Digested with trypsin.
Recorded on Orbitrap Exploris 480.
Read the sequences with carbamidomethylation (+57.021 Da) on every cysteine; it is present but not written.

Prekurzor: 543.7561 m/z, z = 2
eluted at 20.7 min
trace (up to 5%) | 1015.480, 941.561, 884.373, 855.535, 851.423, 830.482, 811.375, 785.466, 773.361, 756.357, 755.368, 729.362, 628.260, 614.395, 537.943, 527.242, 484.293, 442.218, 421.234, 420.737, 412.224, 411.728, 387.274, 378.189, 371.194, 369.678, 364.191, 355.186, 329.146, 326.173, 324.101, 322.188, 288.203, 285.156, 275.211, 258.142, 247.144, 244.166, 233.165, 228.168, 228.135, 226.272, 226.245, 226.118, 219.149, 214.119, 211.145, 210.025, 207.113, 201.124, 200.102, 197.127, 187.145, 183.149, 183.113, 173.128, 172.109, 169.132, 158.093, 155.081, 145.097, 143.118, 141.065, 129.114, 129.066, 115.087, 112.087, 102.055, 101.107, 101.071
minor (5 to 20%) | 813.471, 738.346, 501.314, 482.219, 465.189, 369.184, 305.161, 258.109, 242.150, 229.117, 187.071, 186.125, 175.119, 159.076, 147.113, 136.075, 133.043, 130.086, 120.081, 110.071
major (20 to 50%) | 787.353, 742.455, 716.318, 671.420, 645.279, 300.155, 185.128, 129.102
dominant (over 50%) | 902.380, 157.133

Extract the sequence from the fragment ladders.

The neutral mass of the precursor (m/z 543.7561, 2+) is 1085.498 Da.

y ladder as read from the C-terminus, with water plus a proton (19.018) as the base:
y1 175.119: +156.101 = R
y2 322.188: +147.069 = F
y3 482.219: +160.031 = C(+57.02)
y4 645.279: +163.060 = Y
y5 716.318: +71.039 = A
y6 787.353: +71.035 = A
y7 902.380: +115.027 = D
The gap from the last y ion to the whole peptide (MH+) is 184.12, which corresponds to a gap that fits A + L/I (order open)

b ions: N-terminus first, starting mass one proton (1.007):
b2 185.128: +184.121 = a gap that fits A + L/I (order open)
b3 300.155: +115.027 = D
b4 371.194: +71.039 = A

The steps fix [gap 184.121]DAAYCFR, where a mass stands for residues that they leave open.

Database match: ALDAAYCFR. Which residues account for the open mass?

Gap 184.121 -> AL (184.121)
Peptide mass: 1085.496 Da (calculated).

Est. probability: 99%
Marked peaks: 175.119 -> y1; 322.188 -> y2; 482.219 -> y3; 645.279 -> y4; 716.318 -> y5; 787.353 -> y6; 902.380 -> y7; 185.128 -> b2; 300.155 -> b3; 371.194 -> b4; 158.093 -> y1-NH3; 305.161 -> y2-NH3; 465.189 -> y3-NH3; 628.260 -> y4-NH3; 884.373 -> y7-H2O; 157.133 -> a2; 159.076 -> internal DA-CO; 187.071 -> internal DA; 201.124 -> internal LD-CO; 229.117 -> internal LD; 258.109 -> internal DAA; 324.101 -> internal YC; 112.087 -> imm R-NH3; 120.081 -> imm F; 129.114 -> imm R; 133.043 -> imm C(cam); 136.075 -> imm Y